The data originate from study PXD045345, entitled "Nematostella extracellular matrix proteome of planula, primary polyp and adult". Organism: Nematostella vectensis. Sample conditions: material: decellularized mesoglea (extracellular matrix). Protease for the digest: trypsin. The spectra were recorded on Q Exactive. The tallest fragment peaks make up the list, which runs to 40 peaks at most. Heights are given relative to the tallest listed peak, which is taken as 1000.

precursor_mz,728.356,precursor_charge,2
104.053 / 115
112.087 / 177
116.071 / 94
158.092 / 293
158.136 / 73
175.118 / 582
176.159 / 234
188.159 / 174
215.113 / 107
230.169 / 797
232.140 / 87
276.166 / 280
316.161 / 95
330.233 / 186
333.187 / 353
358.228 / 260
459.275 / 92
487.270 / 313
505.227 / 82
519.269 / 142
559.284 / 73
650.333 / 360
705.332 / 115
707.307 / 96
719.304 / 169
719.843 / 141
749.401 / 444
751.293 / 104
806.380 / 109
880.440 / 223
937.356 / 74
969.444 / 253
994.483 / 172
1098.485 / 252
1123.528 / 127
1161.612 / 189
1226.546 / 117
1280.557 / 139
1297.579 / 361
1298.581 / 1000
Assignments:
230.169 tag ion
175.118 y(1)
749.401 b(4)
650.333 b(3)
333.187 y(3)
487.270 b(2)
158.092 y(1)-NH3
358.228 b(1)
969.444 y(8)
1098.485 y(9)
880.440 b(5)
330.233 a(1)
112.087 immonium R-NH3
994.483 b(6)
719.843 parent-NH3^2
1123.528 b(7)
104.053 immonium M
806.380 y(7)
215.113 y(2)-NH3
707.307 y(6)
316.161 y(3)-NH3
459.275 a(2)
232.140 y(2)
Best match: (+229.16)-QEYVMNETGR [near certain]
Modifications: a TMT 6/10/11-plex tag on the N-terminus
Chemical formula: C58[13C]4H99N16[15N]O21S
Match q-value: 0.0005
Order taken from the database: none